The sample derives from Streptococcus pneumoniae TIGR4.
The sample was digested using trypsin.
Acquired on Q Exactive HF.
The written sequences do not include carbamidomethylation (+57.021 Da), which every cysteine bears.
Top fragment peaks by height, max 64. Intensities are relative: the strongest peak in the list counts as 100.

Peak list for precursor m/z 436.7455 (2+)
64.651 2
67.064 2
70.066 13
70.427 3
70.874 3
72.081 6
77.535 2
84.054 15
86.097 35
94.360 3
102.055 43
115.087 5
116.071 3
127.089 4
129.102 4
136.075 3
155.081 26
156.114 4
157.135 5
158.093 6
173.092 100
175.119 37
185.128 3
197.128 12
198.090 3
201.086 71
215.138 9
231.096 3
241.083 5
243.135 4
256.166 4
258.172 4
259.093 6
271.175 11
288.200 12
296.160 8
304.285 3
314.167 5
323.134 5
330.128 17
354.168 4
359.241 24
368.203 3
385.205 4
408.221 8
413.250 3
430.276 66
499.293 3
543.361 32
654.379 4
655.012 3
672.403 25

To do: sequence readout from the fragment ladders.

Converting the precursor at m/z 436.7455 (2+) to neutral mass gives 871.476 Da.

Start at 19.018 (water plus a proton) and follow the y series from the C-terminus:
y1 175.119: +156.101 = R
y2 288.200: +113.081 = L/I
y3 359.241: +71.041 = A
y4 430.276: +71.035 = A
y5 543.361: +113.085 = L/I
y6 672.403: +129.042 = E
Step from the last y ion to MH+: 200.08 = a gap consistent with A + E

From the N-terminus, the b series, with one proton (1.007) as its origin:
b2 201.086: +200.079 = a gap consistent with A + E
b3 330.128: +129.042 = E

That gives (200.079 Da)ELAALR; these steps do not settle the rest. L stands for leucine or isoleucine, which have the same mass.

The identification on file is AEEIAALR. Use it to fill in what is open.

Gap 200.079 -> AE (200.080)
Its calculated mass is 871.476 Da, and the precursor gives 871.476.

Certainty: probable
Fragment ions:
y1 175.12
y2 288.20
y3 359.24
y4 430.28
y5 543.36
y6 672.40
b2 201.09
b3 330.13
y1-NH3 158.09
y2-NH3 271.18
y4-NH3 413.25
a2 173.09
internal IA-CO 157.14
internal IA 185.13
internal EI-CO 215.14
internal EE-CO 231.10
internal EE-H2O 241.08
internal EI 243.14
internal IAA 256.17
internal EE 259.09
internal EIAA 385.21
imm L/I 86.10
imm E 102.06